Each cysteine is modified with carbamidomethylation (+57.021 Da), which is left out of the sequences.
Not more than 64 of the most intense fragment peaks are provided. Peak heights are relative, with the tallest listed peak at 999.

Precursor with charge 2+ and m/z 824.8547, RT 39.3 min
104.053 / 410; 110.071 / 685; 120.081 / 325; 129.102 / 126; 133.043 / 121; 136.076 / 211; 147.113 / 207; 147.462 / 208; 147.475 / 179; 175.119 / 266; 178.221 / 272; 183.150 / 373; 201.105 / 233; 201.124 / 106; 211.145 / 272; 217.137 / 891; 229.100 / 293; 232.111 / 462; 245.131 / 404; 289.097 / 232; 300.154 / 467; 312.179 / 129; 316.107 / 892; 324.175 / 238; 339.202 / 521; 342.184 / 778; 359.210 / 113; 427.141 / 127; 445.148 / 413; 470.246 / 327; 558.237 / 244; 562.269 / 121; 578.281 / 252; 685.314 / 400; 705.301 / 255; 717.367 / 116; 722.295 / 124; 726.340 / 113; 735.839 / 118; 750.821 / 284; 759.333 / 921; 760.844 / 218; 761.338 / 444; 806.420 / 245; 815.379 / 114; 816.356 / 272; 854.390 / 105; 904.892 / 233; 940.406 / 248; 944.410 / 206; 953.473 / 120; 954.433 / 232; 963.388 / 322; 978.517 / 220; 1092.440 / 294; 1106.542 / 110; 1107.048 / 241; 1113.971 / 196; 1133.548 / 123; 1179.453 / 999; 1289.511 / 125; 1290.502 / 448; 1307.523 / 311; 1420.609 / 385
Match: MPLQSEEEFIEHC
Estimated probability: 50%
Also possible: MPLQSEEEFLEHC, 50%
I/L variants: identical fragment masses.
Precursor neutral mass: 1647.695 Da
Peak identities (first sequence):
y9: 1179.45
y12++: 759.33
y2: 316.11
b3: 342.18
imm. H: 110.07
int. PLQ: 339.20
y10-NH3: 1290.50
y3: 445.15
imm. M: 104.05
y11: 1420.61
int. PL-CO: 183.15
b4: 470.25
imm. F: 120.08
y7: 963.39
y10: 1307.52
y8: 1092.44
b2: 229.10
y12-NH3++: 750.82
int. PL: 211.15
p-NH3++: 816.36
y5: 705.30
y4: 558.24
b3-H2O: 324.18
a2: 201.11
b8: 944.41
y3-H2O: 427.14
y10-H2O: 1289.51
imm. C(cam): 133.04
b12++: 735.84

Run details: Sample conditions: run type: standard; material: synthetic tryptic peptide pool. Spectra were acquired by HCD fragmentation; the instrument was Orbitrap Fusion ETD. Source: synthetic peptides.